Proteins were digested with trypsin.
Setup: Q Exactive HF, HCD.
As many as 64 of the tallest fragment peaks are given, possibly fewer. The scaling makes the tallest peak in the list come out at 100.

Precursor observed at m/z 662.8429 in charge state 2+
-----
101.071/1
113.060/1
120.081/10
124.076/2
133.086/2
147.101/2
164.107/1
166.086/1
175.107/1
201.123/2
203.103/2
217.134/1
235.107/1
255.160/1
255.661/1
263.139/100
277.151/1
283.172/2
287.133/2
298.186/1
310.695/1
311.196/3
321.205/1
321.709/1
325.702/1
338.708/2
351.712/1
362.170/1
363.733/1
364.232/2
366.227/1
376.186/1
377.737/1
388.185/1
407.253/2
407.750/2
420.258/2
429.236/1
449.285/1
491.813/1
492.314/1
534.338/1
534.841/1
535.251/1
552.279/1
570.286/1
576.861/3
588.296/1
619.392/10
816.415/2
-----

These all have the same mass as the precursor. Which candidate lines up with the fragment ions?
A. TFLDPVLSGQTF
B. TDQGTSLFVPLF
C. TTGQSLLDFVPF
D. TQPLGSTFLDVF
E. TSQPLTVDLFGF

Answer: C

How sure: 0.99
Marked peaks: 101.07 imm Q, 120.08 imm F, 166.09 y1, 175.11 a2, 201.12 internal SL, 203.10 b2, 263.14 y2, 287.13 internal TGQ, 362.17 internal DFV, 376.19 internal LDF, 388.19 b4, 429.24 internal SLLD, 570.29 b6-18, 588.30 b6, 816.42 b8